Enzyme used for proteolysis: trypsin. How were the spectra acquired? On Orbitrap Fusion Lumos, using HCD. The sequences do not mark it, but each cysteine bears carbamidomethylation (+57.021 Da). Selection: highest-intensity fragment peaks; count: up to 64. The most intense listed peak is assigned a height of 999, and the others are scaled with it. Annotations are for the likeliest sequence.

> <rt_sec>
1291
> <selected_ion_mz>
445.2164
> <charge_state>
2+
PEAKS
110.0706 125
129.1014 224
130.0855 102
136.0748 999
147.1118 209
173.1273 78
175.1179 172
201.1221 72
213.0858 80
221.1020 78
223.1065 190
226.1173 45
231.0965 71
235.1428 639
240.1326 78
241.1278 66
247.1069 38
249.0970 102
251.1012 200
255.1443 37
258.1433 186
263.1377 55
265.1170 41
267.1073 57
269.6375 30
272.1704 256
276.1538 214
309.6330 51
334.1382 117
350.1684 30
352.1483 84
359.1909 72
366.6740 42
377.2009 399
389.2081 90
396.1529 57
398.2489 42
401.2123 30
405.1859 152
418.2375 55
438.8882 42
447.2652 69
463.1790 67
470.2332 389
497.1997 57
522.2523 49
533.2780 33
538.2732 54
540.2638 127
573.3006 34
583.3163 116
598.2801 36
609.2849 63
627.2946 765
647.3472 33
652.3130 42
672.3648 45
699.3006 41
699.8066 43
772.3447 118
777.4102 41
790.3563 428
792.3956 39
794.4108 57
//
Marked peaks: y(1) +K = 147.1118 | y(2) +E = 276.1538 | y(3) +T = 377.2009 | y(4) +Y = 540.2638 | y(5) +S = 627.2946 | y(6) +Y = 790.3563 | b(2) +VY = 263.1377 | b(3) +S = 350.1684 | y(1)-H2O = 129.1014 | y(1)-NH3 = 130.0855 | y(2)-H2O = 258.1433 | y(3)-H2O = 359.1909 | y(4)-H2O = 522.2523 | y(5)-H2O = 609.2849 | y(6)-H2O = 772.3447 | a(2) = 235.1428 | int(TE-H2O) = 213.0858 | int(YS-CO) = 223.1065 | int(TE) = 231.0965 | int(YT-H2O) = 247.1069 | int(YS) = 251.1012 | int(YT) = 265.1170 | int(SYT-H2O) = 334.1382 | int(SYT) = 352.1483 | imm. Y = 136.0748
Plausible peptides:
* VYSYTEK - almost certain, 99%
Mods: none; Molecular formula: C41H60N8O14; Calculated monoisotopic mass: 888.4229 Da; Backbone bonds with an ion: 6 of 6; Order taken from the database: none